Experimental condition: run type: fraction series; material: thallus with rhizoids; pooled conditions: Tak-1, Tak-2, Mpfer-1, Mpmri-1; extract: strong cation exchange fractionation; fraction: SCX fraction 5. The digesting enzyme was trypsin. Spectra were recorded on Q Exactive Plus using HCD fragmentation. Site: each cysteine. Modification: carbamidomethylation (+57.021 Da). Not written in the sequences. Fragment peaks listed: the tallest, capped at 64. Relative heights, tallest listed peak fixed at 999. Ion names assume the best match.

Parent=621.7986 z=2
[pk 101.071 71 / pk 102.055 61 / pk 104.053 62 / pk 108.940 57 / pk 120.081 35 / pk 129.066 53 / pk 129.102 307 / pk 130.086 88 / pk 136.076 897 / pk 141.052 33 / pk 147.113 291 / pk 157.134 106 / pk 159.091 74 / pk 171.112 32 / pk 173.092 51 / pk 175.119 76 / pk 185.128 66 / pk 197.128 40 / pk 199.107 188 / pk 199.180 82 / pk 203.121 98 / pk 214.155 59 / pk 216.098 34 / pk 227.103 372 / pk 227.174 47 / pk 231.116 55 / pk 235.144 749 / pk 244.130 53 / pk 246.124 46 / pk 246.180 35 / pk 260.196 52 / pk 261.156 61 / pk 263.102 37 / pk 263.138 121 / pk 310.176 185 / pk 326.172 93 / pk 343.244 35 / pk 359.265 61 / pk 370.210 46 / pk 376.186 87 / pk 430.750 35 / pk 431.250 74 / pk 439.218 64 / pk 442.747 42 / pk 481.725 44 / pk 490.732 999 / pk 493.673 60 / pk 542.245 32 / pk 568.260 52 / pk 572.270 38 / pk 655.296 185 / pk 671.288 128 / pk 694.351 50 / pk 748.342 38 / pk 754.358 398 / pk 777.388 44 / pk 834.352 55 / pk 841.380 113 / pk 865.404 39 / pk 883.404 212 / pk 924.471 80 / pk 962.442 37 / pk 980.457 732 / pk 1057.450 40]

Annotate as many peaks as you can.
y1 +K at 147.113; y2 +Y at 310.176; y3 +E at 439.218; y4 +E at 568.260; y5 +S at 655.296; y6 +V at 754.358; y7 +E at 883.404; y8 +P at 980.457; y8^2 at 490.732; y9^2 +Y at 572.270; b2 +VY at 263.138; y1-H2O at 129.102; y1-NH3 at 130.086; y7-H2O at 865.404; y8-H2O at 962.442; y8-H2O^2 at 481.725; a2 at 235.144; int. PE-CO at 199.107; int. PE at 227.103; int. PEV at 326.172; int. PEVSE at 542.245; int. PEVSEE at 671.288; imm E at 102.055; imm Y at 136.076

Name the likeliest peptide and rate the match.
VYPEVSEEYK 0.99

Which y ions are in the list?
y1, y2, y3, y4, y5, y6, y7, y8 and y9.

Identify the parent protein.
L-ascorbate peroxidase (AXG93_17s1060, A0A176VJR4), residues 32 to 41 (other genes whose proteins hold it: 1).

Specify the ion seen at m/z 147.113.
At m/z 147.113 the ion is y1, which denotes the last residue (K), charge 1+.